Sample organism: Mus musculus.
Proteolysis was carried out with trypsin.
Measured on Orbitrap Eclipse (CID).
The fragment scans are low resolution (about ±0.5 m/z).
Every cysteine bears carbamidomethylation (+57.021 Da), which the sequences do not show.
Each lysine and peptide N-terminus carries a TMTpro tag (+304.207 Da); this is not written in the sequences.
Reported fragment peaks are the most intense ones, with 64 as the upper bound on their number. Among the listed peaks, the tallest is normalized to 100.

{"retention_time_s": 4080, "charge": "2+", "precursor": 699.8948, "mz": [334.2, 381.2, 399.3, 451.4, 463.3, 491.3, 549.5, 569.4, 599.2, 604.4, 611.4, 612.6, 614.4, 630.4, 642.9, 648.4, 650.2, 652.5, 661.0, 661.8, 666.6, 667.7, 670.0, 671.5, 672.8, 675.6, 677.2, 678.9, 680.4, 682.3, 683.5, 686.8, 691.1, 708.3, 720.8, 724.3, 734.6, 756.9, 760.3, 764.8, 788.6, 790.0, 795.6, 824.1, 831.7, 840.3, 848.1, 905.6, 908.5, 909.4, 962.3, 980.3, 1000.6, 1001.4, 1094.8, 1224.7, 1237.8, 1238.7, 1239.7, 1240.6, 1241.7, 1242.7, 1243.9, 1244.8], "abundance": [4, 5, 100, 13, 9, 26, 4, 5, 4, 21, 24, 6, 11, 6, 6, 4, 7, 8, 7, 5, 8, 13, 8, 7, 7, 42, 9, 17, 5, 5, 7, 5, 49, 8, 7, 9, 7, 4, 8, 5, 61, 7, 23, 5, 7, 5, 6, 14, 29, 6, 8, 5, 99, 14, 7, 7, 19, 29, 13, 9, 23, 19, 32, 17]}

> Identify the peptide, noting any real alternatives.
WLAIPDHSR 0.99

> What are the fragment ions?
y3+ at 399.3, y5+ at 611.4, y6+ at 724.3, y7+ at 795.6, y8+ at 908.5, b1+ at 491.3, b2+ at 604.4, b3+ at 675.6, b4+ at 788.6, b6+ at 1000.6, b8+ at 1224.7, y3-H2O+ at 381.2, a1+ at 463.3, p-H2O++ at 691.1, y8+ M+1 at 909.4

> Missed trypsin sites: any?
No site was missed.

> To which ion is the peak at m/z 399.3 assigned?
m/z 399.3 is identified as y3+, representing the last 3 residues (HSR), charge 1+.